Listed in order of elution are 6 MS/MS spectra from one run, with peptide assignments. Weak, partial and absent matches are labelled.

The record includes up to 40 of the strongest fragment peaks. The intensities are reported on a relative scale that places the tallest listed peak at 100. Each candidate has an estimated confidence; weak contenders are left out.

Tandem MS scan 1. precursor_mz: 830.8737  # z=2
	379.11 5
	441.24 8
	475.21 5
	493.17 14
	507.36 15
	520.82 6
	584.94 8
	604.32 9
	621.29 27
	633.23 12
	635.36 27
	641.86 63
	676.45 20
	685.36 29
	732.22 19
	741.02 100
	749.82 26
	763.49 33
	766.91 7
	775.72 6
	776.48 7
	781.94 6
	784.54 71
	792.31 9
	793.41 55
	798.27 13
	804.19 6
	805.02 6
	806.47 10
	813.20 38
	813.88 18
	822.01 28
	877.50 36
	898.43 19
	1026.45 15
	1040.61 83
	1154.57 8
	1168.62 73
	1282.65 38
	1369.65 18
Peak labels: 1040.61 = b6, 1168.62 = b7, 784.54 = y7, 1282.65 = b8, 877.50 = b5, 763.49 = b4, 822.01 = precursor-18(2+), 621.29 = y6, 635.36 = b3, 898.43 = y8, 1369.65 = b9, 507.36 = b2, 1026.45 = y9, 493.17 = y5, 604.32 = y6-17, 1154.57 = y10, 379.11 = y4, 475.21 = y5-18
Match: (+229.16)-NYQQNYQNSESG
Match confidence: near certain
Mass error: +0.0 ppm
Protein match: Y-box-binding protein 1 (YBX1, P67809)
Position in protein: 157-168
Protein's organism: Homo sapiens
Order taken from the database: N1-Y2, E10-G12

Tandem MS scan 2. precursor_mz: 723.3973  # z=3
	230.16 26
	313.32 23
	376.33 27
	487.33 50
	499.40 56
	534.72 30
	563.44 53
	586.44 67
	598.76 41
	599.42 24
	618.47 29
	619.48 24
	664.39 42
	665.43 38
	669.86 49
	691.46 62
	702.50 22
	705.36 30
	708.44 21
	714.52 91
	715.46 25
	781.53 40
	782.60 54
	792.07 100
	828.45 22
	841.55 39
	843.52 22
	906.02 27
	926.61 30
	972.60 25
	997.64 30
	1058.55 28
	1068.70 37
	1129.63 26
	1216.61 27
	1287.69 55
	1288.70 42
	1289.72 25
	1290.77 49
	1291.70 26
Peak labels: 792.07 = b13(2+), 586.44 = y3, 563.44 = b9(2+), 487.33 = y2, 598.76 = b10(2+), 781.53 = b5-17, 841.55 = b14(2+), 1068.70 = b8, 926.61 = b6, 534.72 = b8(2+), 997.64 = b7, 376.33 = y1, 906.02 = y15(2+), 972.60 = y6, 715.46 = y4, 599.42 = b3, 843.52 = y5
Match: (+229.16)-QLQQAQAAGAEQEVE(-18.01)K(+229.16)
Match confidence: very likely
Mass error: +2.8 ppm
Protein match: Flap endonuclease 1 (FEN1, P39748)
Position in protein: 110-125
Protein's organism: Homo sapiens
Order taken from the database: L2-Q3, Q4-Q6

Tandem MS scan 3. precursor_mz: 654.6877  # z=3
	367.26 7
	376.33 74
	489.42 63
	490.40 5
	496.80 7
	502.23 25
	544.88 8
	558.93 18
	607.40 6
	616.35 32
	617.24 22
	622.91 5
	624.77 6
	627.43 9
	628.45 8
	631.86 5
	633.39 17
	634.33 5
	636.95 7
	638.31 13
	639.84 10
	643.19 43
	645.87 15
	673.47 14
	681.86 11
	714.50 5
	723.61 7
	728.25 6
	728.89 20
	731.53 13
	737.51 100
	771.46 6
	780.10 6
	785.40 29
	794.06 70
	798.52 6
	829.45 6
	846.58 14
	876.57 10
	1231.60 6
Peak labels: 737.51 = b10(2+), 376.33 = y1, 794.06 = b11(2+), 489.42 = y2, 616.35 = b8(2+), 502.23 = b6(2+), 558.93 = b7(2+), 673.47 = b9(2+), 846.58 = y5, 731.53 = y4, 627.43 = b3, 367.26 = b1, 829.45 = y5-17, 607.40 = b8-18(2+), 798.52 = y11(2+), 1231.60 = b8, 714.50 = y4-17, 490.40 = y2+i
Match: (+229.16)-HPYFNDLDNQIK(+229.16)
Match confidence: near certain
Mass error: +0.0 ppm
Protein match: Cyclin-dependent kinase 1 (CDK1, P06493)
Position in protein: 284-295
Protein's organism: Homo sapiens
Order taken from the database: P2-Y3, F4-D6

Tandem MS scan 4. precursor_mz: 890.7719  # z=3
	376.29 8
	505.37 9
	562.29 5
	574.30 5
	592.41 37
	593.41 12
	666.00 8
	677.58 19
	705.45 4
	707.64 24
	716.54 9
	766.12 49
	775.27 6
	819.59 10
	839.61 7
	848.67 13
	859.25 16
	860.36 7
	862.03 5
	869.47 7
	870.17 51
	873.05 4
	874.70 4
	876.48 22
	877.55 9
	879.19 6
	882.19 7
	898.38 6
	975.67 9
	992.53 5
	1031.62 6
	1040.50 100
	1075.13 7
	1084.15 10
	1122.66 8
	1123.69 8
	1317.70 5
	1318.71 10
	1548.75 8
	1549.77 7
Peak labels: 766.12 = b12-18(2+), 592.41 = y3, 876.48 = y6, 848.67 = b13(2+), 593.41 = y3+i, 819.59 = y5, 877.55 = y6+i, 975.67 = y7, 505.37 = y2, 716.54 = b11-18(2+), 666.00 = b10-18(2+), 376.29 = y1, 1122.66 = y8, 1548.75 = b12, 1549.77 = b12+i, 839.61 = b13-18(2+), 992.53 = b6, 705.45 = y4
Match: (+229.16)-ENDEN(+0.98)C(+57.02)GPTTTVFVGNISEK(+229.16)
Match confidence: toss-up
Runners-up: (+229.16)-EN(+0.98)DENC(+57.02)GPTTTVFVGNISEK(+229.16) - toss-up
Protein match: RNA-binding protein 25 (RBM25, P49756)
Position in protein: 78-97
Protein's organism: Homo sapiens

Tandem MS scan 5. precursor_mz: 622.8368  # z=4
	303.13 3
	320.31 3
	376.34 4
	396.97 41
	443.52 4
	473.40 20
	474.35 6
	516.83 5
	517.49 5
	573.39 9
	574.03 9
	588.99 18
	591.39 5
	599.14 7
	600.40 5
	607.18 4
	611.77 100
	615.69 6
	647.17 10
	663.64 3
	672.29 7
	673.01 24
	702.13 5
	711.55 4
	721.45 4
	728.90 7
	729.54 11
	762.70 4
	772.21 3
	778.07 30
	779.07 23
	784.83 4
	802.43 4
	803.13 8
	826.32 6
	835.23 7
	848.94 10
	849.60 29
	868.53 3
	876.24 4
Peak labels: 396.97 = y4(2+), 473.40 = y2, 848.94 = b12(2+), 647.17 = b9(2+), 573.39 = b8(2+), 672.29 = y8(2+), 728.90 = y9(2+), 474.35 = y2+i, 516.83 = b7(2+), 802.43 = y10(2+), 876.24 = y11(2+), 721.45 = b5-17, 376.34 = y1, 868.53 = b6-17
Match: (+229.16)-RPPSAFFLFC(+57.02)S(+27.99)EYRPK(+229.16)
Match confidence: very likely
Mass error: +1.7 ppm
Protein match: High mobility group protein B1 (HMGB1, P09429)
Position in protein: 97-112
Protein's organism: Homo sapiens
Order taken from the database: R1-A5, C10-E12, Y13-R14

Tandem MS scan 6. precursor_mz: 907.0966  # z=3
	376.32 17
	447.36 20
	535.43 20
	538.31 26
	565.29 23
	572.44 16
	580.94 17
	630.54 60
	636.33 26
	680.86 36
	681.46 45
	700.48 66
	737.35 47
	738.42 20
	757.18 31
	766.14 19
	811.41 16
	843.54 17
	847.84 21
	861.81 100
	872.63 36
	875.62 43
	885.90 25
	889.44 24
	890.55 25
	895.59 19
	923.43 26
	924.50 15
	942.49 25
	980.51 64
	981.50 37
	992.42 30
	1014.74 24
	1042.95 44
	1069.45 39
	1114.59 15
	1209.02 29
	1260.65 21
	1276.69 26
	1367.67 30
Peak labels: 980.51 = y8, 630.54 = b4, 737.35 = y6, 1042.95 = b16(2+), 981.50 = y8+i, 992.42 = b15(2+), 1209.02 = b19(2+), 636.33 = y5, 923.43 = y7, 565.29 = y4, 572.44 = y9(2+), 924.50 = y7+i
Match: (+229.16)-LVTSPC(+57.02)C(+57.02)IVTS(+27.99)TYGWTANM(+15.99)ER
Match confidence: long shot
Runners-up: (+229.16)-LVTSPC(+57.02)C(+57.02)IVTST(+27.99)YGWTANM(+15.99)ER - long shot

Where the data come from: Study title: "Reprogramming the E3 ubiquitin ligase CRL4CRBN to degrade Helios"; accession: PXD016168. Source species: Homo sapiens. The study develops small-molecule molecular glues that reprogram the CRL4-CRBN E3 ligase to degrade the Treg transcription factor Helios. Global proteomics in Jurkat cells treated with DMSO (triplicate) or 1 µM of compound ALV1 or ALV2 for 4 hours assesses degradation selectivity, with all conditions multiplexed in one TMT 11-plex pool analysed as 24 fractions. Experimental condition: run type: fraction series; strain: Jurkat; material: cells; health: T-cell acute lymphoblastic leukemia cell line; time: 4 hours; tmt channels: vehicle (DMSO) x3, ALV1 1 µM, ALV2 1 µM; fraction: 22. Enzyme used for proteolysis: trypsin. Peptides were fragmented with CID and the spectra were recorded on Orbitrap Fusion Lumos. The fragment scans are low resolution (about ±0.5 m/z).